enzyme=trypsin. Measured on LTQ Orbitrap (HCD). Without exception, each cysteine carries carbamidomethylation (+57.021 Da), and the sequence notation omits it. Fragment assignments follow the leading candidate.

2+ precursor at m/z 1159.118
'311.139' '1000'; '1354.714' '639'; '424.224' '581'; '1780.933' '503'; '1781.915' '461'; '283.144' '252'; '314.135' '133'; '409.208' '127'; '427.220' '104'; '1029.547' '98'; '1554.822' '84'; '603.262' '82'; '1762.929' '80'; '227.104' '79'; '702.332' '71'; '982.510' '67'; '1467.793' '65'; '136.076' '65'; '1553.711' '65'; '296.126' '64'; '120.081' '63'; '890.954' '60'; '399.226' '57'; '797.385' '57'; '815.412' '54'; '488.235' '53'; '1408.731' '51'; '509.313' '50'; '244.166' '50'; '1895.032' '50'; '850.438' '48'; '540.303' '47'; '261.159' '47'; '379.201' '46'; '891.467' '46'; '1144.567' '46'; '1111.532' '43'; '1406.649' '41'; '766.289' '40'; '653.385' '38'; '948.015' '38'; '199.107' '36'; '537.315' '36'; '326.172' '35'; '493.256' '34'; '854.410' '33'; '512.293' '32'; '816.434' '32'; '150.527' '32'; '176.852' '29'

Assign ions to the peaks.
{"120.081": "F immonium", "136.076": "Y immonium", "199.107": "PE-CO internal", "227.104": "PE internal", "244.166": "y_2", "261.159": "FI internal", "283.144": "a_2", "296.126": "PES-H2O internal", "311.139": "b_2", "314.135": "PES internal", "326.172": "PLD internal", "424.224": "b_3", "427.220": "LPES internal", "488.235": "y_4", "509.313": "a_4", "537.315": "b_4", "540.303": "PLDTL internal", "603.262": "y_5", "653.385": "PLDTLL internal", "702.332": "y_6", "815.412": "y_7", "850.438": "b_7", "890.954": "y_16^2", "1029.547": "y_9", "1144.567": "y_10", "1354.714": "y_12", "1467.793": "y_13", "1554.822": "y_14", "1762.929": "y_16-H2O", "1780.933": "y_16"}

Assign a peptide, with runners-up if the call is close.
YFILPESLPLDTLLVDDEPK - 0.99

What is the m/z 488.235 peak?
m/z 488.235 is due to y_4, that is, the last 4 residues (DEPK), charge 1+.

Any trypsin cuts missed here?
It has none.

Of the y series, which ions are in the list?
y2, y4, y5, y6, y7, y9, y10, y12, y13, y14 and y16.